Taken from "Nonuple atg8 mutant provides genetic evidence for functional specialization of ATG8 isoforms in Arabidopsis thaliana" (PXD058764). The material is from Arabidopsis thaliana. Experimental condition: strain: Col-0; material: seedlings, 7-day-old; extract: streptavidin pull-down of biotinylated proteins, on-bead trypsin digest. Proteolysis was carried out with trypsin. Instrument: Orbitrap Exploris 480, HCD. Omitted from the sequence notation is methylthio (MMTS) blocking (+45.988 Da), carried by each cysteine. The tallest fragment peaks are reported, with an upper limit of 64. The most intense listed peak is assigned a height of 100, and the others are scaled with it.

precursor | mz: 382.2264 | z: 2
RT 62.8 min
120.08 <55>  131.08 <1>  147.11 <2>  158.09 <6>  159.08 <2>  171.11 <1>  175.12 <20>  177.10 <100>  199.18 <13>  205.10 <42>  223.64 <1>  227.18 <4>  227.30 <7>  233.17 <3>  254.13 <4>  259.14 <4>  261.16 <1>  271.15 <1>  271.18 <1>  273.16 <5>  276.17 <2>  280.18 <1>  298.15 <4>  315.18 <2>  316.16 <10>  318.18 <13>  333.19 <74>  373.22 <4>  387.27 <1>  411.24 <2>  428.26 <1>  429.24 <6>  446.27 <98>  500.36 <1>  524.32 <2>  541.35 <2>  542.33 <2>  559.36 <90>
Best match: GFLLGTR 0.99
Elemental formula: C35H58N10O9 | Bond coverage: 5 of 6
Marked peaks: imm F = 120.08, GT-CO internal = 131.08, y_1-NH3+ = 158.09, GT internal = 159.08, LG internal = 171.11, y_1+ = 175.12, a_2+ = 177.10, LL-CO internal = 199.18, b_2+ = 205.10, y_4++ = 223.64, LL internal = 227.18, FL-CO internal = 233.17, y_2-NH3+ = 259.14, FL internal = 261.16, y_5-H2O++ = 271.18, y_2+ = 276.17, y_5++ = 280.18, y_3-H2O+ = 315.18, y_3-NH3+ = 316.16, b_3+ = 318.18, y_3+ = 333.19, prec-H2O++ = 373.22, y_4-H2O+ = 428.26, y_4-NH3+ = 429.24, y_4+ = 446.27, y_5-H2O+ = 541.35, y_5-NH3+ = 542.33, y_5+ = 559.36